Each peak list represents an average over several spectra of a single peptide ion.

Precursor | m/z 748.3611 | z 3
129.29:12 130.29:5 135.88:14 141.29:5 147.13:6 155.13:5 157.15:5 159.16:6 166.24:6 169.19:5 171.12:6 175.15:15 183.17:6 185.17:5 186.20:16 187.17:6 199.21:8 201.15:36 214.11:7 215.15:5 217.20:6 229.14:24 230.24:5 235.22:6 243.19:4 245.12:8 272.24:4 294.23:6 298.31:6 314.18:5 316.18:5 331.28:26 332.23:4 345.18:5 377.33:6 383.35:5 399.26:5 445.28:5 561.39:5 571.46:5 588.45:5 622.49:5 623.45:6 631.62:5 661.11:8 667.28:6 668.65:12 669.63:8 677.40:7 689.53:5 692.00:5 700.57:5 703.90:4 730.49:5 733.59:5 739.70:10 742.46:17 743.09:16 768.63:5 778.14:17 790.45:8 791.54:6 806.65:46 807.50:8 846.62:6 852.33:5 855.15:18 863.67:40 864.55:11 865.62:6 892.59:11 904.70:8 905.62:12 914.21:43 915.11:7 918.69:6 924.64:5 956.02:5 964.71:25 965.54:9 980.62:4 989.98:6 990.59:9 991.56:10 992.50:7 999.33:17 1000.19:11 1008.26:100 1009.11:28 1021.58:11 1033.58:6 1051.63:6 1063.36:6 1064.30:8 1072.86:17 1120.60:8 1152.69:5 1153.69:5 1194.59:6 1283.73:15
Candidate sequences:
- VESTTNGAFNTLSGFEAADRR [0.99]
Mods: none
Molecular formula: C94H147N29O35
Matched peaks:
- y19 2+, 1008.26
- y15 2+, 806.65
- y17 2+, 914.21
- y16 2+, 863.67
- a2, 201.15
- y2, 331.28
- y18 2+, 964.71
- b2, 229.14
- b17-H2O 2+ or y16-NH3 2+, 855.15
- y20 2+, 1072.86
- y14 2+, 778.14
- y1, 175.15
- b10, 1021.58
- y9-NH3, 991.56
- y9-H2O, 990.59
- y9-NH3 iso1, 992.50
- b3, 316.18
- y1-H2O, 157.15
- b4-H2O, 399.26
- y2-NH3, 314.18
- y10 2+, 561.39
- y5, 588.45

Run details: The sample derives from Zea mays. MS2 fragmentation method: HCD. MS2 resolution: low (0.5 m/z tolerance).